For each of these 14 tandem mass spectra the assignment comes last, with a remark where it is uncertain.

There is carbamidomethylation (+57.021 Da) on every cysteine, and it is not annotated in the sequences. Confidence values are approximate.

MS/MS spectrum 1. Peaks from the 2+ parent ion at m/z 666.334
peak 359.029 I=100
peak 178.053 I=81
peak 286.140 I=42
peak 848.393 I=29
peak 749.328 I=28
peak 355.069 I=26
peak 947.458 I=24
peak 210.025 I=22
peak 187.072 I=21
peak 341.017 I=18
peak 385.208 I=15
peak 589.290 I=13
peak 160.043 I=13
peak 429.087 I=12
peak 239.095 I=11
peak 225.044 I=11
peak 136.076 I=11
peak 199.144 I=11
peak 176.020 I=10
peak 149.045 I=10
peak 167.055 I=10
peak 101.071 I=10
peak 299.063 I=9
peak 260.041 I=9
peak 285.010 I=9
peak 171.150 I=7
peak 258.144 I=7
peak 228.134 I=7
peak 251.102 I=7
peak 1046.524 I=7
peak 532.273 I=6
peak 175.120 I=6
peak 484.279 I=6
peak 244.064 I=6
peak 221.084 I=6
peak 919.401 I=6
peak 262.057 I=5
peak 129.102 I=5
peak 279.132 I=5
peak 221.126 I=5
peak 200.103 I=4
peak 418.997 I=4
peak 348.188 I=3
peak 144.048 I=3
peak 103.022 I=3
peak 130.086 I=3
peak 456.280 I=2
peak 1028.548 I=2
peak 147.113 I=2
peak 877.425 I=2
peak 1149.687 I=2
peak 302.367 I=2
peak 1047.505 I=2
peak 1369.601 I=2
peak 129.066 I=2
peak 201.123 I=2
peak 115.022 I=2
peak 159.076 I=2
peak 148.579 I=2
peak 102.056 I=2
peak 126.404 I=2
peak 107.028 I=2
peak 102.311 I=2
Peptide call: GEVVVVCGPSGSGK, 99%
Molecular formula: C55H94N16O20S
Fragment annotation: 286.14 is b3, 848.39 is y9, 749.33 is y8, 947.46 is y10, 187.07 is b2, 385.21 is b4, 589.29 is y7, 258.14 is a3, 1046.52 is y11, 532.27 is y6, 484.28 is b5, 129.10 is y1-18, 348.19 is y4, 130.09 is y1-17, 456.28 is a5, 147.11 is y1, 159.08 is a2, 102.06 is imm(E)

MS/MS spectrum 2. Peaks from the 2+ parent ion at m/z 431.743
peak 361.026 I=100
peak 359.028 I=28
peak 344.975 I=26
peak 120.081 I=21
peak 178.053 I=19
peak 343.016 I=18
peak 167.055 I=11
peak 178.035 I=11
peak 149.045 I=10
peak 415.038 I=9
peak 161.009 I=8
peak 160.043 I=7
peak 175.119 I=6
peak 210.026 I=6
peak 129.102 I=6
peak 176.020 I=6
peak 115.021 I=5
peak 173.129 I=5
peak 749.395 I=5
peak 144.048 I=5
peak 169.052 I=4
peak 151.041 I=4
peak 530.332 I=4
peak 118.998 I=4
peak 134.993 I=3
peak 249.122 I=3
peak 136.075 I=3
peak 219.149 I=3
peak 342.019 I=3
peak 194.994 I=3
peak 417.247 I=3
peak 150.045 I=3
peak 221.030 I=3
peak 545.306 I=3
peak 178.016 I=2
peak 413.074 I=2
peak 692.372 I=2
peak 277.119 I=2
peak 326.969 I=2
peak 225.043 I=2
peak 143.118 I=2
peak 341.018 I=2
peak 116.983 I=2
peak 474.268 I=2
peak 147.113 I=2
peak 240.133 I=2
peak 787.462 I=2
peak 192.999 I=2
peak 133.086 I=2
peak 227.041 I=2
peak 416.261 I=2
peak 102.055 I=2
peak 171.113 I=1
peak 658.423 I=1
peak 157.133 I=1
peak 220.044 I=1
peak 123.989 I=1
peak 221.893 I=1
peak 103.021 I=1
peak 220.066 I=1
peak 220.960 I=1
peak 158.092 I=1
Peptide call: LGFELQR, 85%
Molecular formula: C39H63N11O11 | Protein's organism: Homo sapiens
Fragment annotation: 120.08 is imm(F), 175.12 is y1, 749.40 is y6, 545.31 is y4, 692.37 is y5, 143.12 is a2, 416.26 is y3, 102.06 is imm(E), 171.11 is b2, 158.09 is y1-17

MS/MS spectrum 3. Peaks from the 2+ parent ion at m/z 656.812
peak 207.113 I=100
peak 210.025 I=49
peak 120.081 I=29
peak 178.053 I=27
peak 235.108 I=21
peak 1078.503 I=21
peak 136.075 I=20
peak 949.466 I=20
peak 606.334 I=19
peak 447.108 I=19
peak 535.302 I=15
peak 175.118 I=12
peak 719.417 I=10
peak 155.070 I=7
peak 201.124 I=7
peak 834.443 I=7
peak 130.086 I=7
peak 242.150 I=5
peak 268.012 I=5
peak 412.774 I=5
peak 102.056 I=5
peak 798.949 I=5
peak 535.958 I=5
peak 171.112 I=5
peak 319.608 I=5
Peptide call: SFEDDLANFVR, 99%
Molecular formula: C58H85N15O20
Fragment annotation: 207.11 is a2, 120.08 is imm(F), 235.11 is b2, 1078.50 is y9, 949.47 is y8, 606.33 is y5, 535.30 is y4, 175.12 is y1, 719.42 is y6, 834.44 is y7, 102.06 is imm(E)

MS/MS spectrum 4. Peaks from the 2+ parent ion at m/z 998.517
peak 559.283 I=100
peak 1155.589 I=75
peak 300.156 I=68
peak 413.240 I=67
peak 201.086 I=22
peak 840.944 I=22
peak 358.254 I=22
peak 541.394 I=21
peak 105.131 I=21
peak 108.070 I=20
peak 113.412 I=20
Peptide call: AEVILADEPIASLDPESAR, 90%
Molecular formula: C86H142N22O32
Fragment annotation: 559.28 is y5, 1155.59 is y11, 300.16 is b3, 413.24 is b4, 201.09 is b2

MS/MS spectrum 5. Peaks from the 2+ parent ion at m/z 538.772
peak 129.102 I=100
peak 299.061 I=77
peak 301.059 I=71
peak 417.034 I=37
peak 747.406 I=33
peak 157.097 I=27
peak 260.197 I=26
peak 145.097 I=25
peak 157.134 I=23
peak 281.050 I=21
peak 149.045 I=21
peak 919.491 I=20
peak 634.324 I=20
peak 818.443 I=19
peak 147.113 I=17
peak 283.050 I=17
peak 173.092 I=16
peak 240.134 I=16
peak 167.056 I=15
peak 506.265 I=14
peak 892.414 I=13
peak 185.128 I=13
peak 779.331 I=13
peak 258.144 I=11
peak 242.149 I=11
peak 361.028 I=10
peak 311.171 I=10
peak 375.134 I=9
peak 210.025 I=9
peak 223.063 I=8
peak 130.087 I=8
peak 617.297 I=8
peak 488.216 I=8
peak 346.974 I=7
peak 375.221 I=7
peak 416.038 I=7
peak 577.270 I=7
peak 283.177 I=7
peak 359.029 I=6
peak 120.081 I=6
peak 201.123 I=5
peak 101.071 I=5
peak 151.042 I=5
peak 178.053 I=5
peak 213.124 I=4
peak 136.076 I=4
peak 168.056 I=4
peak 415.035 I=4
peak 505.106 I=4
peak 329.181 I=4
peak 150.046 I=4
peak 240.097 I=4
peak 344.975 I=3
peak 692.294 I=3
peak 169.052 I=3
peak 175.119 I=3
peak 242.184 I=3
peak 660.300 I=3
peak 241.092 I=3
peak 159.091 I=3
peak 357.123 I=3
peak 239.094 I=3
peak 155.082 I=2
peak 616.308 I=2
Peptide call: AILSDWESR, 90%
Molecular formula: C47H73N13O16
Fragment annotation: 157.13 is a2, 892.41 is y7, 185.13 is b2, 779.33 is y6, 577.27 is y4, 692.29 is y5, 175.12 is y1, 159.09 is imm(W)

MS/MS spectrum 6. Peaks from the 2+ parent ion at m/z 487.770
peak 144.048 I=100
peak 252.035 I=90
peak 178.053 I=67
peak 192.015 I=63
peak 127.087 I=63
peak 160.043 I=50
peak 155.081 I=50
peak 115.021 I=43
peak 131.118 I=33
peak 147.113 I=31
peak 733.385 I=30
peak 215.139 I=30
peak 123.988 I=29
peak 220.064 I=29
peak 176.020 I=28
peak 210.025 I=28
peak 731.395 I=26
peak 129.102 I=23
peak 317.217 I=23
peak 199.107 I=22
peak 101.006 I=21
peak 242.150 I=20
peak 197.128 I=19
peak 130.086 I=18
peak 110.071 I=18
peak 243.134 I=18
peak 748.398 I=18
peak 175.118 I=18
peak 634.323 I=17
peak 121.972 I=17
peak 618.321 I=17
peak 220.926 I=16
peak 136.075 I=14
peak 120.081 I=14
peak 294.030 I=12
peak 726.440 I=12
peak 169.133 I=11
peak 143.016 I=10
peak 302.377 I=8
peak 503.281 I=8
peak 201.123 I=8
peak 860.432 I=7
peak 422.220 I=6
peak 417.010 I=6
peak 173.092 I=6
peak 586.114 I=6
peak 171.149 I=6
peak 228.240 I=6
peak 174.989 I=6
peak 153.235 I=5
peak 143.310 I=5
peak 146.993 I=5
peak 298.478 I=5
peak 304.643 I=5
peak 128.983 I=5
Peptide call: IQVMADGLK, 90%
Molecular formula: C42H75N11O13S
Fragment annotation: 147.11 is y1, 733.39 is y7, 129.10 is y1-18, 317.22 is y3, 242.15 is b2, 130.09 is y1-17, 634.32 is y6, 503.28 is y5, 422.22 is y8-18^2

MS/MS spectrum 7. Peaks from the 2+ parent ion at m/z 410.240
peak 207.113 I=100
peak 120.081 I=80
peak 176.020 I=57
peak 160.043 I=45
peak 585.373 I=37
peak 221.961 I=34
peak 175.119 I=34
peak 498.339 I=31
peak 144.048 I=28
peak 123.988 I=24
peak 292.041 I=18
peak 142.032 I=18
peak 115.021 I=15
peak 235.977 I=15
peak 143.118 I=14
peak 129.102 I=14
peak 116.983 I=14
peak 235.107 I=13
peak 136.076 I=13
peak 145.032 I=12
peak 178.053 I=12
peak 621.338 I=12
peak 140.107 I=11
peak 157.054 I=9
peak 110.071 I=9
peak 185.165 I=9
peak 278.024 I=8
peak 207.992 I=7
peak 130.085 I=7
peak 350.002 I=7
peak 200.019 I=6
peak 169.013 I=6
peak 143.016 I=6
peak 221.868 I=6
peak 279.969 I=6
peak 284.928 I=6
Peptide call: SFSPLIR, 85%
Molecular formula: C38H62N10O10
Fragment annotation: 207.11 is a2, 120.08 is imm(F), 585.37 is y5, 175.12 is y1, 498.34 is y4, 235.11 is b2

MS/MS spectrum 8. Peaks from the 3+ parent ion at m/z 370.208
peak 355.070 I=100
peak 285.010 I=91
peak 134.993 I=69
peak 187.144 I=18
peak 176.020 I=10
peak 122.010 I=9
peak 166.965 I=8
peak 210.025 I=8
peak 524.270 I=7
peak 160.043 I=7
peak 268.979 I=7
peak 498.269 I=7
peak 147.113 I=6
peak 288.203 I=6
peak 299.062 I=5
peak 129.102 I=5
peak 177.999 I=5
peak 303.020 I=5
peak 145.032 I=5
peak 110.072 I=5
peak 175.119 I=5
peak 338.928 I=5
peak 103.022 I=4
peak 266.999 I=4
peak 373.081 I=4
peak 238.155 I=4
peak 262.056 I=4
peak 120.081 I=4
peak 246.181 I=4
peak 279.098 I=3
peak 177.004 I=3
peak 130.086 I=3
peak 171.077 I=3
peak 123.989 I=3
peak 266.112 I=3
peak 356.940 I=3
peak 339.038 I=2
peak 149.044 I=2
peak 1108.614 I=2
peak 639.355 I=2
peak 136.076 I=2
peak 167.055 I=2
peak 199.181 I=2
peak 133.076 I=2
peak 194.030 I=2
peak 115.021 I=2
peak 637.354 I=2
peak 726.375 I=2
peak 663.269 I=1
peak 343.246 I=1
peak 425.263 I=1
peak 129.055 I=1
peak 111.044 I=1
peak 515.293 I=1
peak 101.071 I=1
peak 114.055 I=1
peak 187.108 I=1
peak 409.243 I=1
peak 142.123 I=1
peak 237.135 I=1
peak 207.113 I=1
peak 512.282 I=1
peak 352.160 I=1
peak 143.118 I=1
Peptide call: IANAGALDHVK, 90%
Molecular formula: C48H81N15O15
Fragment annotation: 498.27 is b6, 147.11 is y1, 129.10 is y1-18, 110.07 is imm(H), 246.18 is y2, 130.09 is y1-17, 1108.61 is prec, 726.38 is b8

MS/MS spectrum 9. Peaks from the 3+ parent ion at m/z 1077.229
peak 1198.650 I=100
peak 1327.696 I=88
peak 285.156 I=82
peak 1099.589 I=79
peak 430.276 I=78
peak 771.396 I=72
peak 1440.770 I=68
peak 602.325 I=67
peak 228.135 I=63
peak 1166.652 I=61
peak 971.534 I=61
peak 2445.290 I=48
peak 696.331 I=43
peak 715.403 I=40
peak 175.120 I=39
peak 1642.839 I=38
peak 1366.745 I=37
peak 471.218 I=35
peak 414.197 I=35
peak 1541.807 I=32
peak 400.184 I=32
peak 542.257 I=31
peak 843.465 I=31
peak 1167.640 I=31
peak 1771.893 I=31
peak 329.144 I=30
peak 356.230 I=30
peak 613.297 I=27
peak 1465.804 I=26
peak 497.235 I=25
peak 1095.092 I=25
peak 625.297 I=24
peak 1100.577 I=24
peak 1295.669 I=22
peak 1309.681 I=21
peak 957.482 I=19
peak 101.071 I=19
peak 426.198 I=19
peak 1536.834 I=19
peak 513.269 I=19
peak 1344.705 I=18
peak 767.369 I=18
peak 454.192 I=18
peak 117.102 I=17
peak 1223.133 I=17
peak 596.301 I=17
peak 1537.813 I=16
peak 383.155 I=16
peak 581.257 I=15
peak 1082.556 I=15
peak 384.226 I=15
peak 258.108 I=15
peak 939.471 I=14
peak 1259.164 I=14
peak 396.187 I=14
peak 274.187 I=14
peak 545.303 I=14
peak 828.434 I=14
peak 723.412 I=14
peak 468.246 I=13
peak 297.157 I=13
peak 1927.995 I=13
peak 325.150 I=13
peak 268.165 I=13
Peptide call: AAQEAAATAGAEPAVVADVAVAEPVAKPAAVEER, 90%
Molecular formula: C139H229N39O49
Fragment annotation: 771.40 is y7, 1166.65 is y11, 2445.29 is y25, 696.33 is b8-18, 175.12 is y1, 1366.75 is y13, 471.22 is b5, 400.18 is b4, 542.26 is b6, 329.14 is internal AQE, 613.30 is b7, 1465.80 is y14, 101.07 is imm(Q), 1536.83 is y15, 1344.71 is y28^2, 767.37 is b9-18, 454.19 is b5-17, 1223.13 is y25^2, 383.16 is b4-17, 258.11 is internal GAE, 468.25 is internal PAAVE, 268.17 is internal PAV

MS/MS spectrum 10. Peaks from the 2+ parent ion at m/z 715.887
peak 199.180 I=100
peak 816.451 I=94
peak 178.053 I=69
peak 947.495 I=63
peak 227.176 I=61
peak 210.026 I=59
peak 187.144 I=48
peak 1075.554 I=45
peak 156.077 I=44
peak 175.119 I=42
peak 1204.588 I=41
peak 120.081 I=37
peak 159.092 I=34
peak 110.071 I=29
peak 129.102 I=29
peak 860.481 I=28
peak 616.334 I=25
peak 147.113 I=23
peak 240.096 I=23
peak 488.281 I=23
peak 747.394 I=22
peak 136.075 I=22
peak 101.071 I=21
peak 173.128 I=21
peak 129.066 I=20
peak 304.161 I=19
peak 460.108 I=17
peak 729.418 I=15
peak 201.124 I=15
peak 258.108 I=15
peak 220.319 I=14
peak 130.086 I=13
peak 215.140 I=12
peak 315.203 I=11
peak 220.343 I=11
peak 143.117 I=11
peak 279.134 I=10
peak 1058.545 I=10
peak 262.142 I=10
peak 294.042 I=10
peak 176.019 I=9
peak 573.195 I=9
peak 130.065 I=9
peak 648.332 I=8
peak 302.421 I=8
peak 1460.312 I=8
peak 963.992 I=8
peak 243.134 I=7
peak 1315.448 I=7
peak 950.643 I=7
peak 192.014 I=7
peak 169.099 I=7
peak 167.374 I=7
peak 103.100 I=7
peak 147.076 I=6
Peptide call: LLEQMSLQAIER, 99%
Molecular formula: C61H107N17O20S
Fragment annotation: 199.18 is a2, 816.45 is y7, 947.50 is y8, 227.18 is b2, 1075.55 is y9, 175.12 is y1, 1204.59 is y10, 616.33 is y5, 240.10 is internal EQ-18, 488.28 is y4, 101.07 is imm(Q), 173.13 is internal SL-28, 304.16 is y2, 729.42 is y6, 201.12 is internal SL, 258.11 is internal EQ, 215.14 is internal LE-28, 1058.55 is y9-17, 243.13 is internal LE

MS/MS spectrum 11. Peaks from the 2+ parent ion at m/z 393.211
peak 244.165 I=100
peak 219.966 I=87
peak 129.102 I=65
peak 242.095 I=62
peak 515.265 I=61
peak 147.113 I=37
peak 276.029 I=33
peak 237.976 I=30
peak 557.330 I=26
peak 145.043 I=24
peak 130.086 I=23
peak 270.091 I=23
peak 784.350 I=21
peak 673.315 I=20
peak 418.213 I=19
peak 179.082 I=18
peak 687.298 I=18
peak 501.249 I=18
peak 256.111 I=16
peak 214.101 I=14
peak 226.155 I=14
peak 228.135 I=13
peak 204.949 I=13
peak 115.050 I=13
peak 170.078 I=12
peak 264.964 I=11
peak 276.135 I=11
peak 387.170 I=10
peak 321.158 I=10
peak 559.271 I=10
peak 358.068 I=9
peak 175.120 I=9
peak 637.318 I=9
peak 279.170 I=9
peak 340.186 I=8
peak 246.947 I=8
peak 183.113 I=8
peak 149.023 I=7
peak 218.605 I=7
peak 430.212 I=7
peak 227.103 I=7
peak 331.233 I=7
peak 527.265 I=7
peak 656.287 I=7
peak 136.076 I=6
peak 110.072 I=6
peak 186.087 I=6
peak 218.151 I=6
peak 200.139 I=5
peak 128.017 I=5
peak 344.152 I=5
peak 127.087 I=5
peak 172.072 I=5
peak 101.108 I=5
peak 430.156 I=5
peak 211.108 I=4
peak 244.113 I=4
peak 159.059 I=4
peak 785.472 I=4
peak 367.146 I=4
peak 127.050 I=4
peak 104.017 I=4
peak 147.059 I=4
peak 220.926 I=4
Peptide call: GGNPELAK, 90%
Molecular formula: C33H56N10O12
Fragment annotation: 129.10 is y1-18, 147.11 is y1, 557.33 is y5, 130.09 is y1-17, 115.05 is b2, 279.17 is y5^2, 331.23 is y3, 218.15 is y2, 200.14 is y2-18, 101.11 is imm(K)

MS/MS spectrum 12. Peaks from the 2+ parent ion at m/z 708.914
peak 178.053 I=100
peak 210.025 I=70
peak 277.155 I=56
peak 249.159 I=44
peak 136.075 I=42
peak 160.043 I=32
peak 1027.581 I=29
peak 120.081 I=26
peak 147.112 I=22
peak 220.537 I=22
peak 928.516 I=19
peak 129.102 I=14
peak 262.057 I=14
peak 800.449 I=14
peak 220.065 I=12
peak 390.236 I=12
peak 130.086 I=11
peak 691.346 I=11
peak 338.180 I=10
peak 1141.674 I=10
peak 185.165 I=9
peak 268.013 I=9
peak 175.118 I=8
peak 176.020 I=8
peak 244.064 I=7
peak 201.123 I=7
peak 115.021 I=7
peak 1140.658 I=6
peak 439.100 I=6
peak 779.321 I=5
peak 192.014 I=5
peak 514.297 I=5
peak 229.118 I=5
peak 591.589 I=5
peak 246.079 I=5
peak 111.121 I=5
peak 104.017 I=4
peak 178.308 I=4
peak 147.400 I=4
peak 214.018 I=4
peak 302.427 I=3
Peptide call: LYIVQARPETVK, 90%
Molecular formula: C65H109N17O18
Fragment annotation: 277.16 is b2, 249.16 is a2, 136.08 is imm(Y), 1027.58 is y9, 147.11 is y1, 928.52 is y8, 129.10 is y1-18, 800.45 is y7, 390.24 is b3, 130.09 is y1-17, 1140.66 is y10, 514.30 is y9^2

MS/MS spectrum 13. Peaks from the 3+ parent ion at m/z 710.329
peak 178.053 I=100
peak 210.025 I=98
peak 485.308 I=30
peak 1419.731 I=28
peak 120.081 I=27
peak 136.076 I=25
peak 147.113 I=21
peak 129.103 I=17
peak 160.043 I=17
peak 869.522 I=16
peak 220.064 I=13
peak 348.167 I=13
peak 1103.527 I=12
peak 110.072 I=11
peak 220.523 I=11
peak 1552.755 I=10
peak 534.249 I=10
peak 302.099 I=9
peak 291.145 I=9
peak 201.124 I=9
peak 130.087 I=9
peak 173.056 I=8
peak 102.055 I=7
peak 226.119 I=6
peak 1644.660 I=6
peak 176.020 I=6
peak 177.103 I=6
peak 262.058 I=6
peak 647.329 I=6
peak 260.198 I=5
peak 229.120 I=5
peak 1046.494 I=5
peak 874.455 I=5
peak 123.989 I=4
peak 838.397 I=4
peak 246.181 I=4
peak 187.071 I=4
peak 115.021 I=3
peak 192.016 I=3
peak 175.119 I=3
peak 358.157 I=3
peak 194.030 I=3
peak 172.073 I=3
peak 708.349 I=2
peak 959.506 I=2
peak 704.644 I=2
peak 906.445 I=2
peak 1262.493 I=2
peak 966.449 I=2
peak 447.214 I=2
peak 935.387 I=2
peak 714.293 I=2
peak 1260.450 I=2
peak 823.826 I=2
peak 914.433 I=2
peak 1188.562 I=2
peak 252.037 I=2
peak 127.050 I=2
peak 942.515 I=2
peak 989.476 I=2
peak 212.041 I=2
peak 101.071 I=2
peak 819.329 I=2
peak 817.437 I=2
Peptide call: DGEAGFHACAEDLRDPQLK, 90%
Molecular formula: C89H137N27O32S
Fragment annotation: 485.31 is y4, 120.08 is imm(F), 147.11 is y1, 129.10 is y1-18, 869.52 is y7, 110.07 is imm(H), 1552.76 is y13, 302.10 is b3, 130.09 is y1-17, 173.06 is b2, 102.06 is imm(E), 1644.66 is b15, 260.20 is y2, 708.35 is y12^2, 704.64 is prec-17^3, 935.39 is b17^2, 714.29 is b7, 1260.45 is b12, 914.43 is y16^2, 101.07 is imm(Q)

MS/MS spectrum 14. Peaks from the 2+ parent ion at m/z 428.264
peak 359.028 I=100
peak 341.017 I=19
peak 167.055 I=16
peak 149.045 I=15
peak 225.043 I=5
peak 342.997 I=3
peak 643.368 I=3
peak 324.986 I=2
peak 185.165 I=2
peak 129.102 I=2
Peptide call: VLGWKPR, 60%
Fragment annotation: 643.37 is y5, 185.17 is a2

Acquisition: The peptides come from proteins digested with trypsin. Spectrometer: Orbitrap Fusion. The software merged each recognised isotope cluster into one peak at charge 1.